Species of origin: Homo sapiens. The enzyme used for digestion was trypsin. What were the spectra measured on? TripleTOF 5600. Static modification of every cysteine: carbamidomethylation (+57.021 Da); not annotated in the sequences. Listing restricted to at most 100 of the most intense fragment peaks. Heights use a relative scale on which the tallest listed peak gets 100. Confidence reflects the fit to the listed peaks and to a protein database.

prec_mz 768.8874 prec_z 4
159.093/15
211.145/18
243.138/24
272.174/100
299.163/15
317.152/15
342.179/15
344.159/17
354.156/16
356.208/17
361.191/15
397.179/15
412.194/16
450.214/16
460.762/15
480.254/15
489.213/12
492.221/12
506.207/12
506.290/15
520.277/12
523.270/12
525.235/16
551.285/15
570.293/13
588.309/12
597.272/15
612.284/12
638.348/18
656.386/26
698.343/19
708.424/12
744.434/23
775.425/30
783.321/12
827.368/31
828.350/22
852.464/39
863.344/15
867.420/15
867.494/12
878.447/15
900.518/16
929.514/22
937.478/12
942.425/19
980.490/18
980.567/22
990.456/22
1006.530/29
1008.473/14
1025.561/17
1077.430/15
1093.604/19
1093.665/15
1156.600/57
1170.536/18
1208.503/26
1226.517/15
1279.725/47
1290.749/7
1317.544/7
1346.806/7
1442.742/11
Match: QPSTQSDTYSMLALGNVWLQTLHQPTR
Conf.: 60%
Could also be: other 40%
Identified fragments:
1156.600 y20-17^2
1279.725 y10
852.464 y7
827.368 b8-18
775.425 y13^2
1208.503 b11-18
828.350 b8-17
1093.604 y9
638.348 y5
525.235 b5-17
159.093 Imm-W
397.179 b4-17
317.152 internal STQ
1077.430 b10-18
1226.517 b11
867.494 y15^2